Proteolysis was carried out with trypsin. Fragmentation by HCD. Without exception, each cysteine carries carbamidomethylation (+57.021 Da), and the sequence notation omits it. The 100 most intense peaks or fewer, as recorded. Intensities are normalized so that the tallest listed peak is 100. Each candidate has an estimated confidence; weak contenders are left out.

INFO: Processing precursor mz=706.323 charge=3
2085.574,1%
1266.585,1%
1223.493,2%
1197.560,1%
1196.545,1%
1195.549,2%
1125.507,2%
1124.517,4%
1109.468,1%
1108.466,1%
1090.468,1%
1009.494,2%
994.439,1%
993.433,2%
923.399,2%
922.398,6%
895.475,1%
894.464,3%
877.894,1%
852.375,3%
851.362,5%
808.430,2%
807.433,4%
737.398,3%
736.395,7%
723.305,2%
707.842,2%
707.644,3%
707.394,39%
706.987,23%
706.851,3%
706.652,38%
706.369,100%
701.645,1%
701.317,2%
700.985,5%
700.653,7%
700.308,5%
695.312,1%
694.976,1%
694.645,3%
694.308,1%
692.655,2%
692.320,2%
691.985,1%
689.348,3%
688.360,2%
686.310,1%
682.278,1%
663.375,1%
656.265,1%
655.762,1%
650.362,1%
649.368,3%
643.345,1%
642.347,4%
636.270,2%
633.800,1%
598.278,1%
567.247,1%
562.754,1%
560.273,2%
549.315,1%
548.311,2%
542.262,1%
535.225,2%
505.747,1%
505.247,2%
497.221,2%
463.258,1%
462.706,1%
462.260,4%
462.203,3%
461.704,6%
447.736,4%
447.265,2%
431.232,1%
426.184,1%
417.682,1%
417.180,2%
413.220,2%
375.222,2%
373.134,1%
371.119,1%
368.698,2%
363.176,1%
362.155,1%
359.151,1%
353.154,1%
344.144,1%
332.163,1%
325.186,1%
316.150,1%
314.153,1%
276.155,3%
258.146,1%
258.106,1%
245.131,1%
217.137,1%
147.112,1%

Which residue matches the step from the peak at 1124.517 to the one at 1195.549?
The gap equals 71.032 and corresponds to alanine (A), which has a residue mass of 71.037.

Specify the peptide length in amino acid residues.
Residue count: 20.

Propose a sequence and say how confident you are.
{"[+43.0058]-YRGDTSQAADDSASTTGSRK": "99%"}

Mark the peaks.
147.112 = y1; 447.265 = y4; 548.311 = y5; 649.368 = y6; 325.186 = y6++; 736.395 = y7; 368.698 = y7++; 807.433 = y8; 894.464 = y9; 447.736 = y9++; 1009.494 = y10; 505.247 = y10++; 1124.517 = y11; 562.754 = y11++; 1195.549 = y12; 598.278 = y12++; 1266.585 = y13; 633.800 = y13++; 877.894 = y18++; 363.176 = b2; 535.225 = b4; 636.270 = b5; 723.305 = b6; 362.155 = b6++; 851.362 = b7; 426.184 = b7++; 922.398 = b8; 461.704 = b8++; 993.433 = b9; 497.221 = b9++; 1108.466 = b10; 1223.493 = b11; 655.762 = b12++; 353.154 = b6-H2O++; 417.180 = b7-H2O++; 1090.468 = b10-H2O; 682.278 = b13-H2O++; 695.312 = a6; 700.308 = precursor-H2O+++; 700.653 = precursor-NH3+++; 258.106 = AAD internal; 373.134 = AADD internal; 417.682 = b7-H2O++ isotope; 462.203 = b8++ isotope; 462.706 = b8++ 2nd isotope; 505.747 = y10++ isotope; 549.315 = y5 isotope; 656.265 = b12++ isotope; 700.985 = precursor-NH3+++ isotope; 701.317 = precursor-NH3+++ 2nd isotope; 701.645 = precursor-NH3+++ 3rd isotope; 737.398 = y7 isotope; 808.430 = y8 isotope; 895.475 = y9 isotope; 923.399 = b8 isotope; 994.439 = b9 isotope; 1109.468 = b10 isotope; 1196.545 = y12 isotope

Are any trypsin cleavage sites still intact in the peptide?
Missed cleavage count: 2; located after R2 and R19.

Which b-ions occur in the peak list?
b2, b4, b5, b6, b7, b8, b9, b10, b11 and b12.

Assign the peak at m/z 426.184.
m/z 426.184, ion b7++, the first 7 residues (YRGDTSQ), charge 2+.

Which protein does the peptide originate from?
Zinc finger and BTB domain-containing protein 1 (ZBTB1, Q9Y2K1), residues 284 to 303.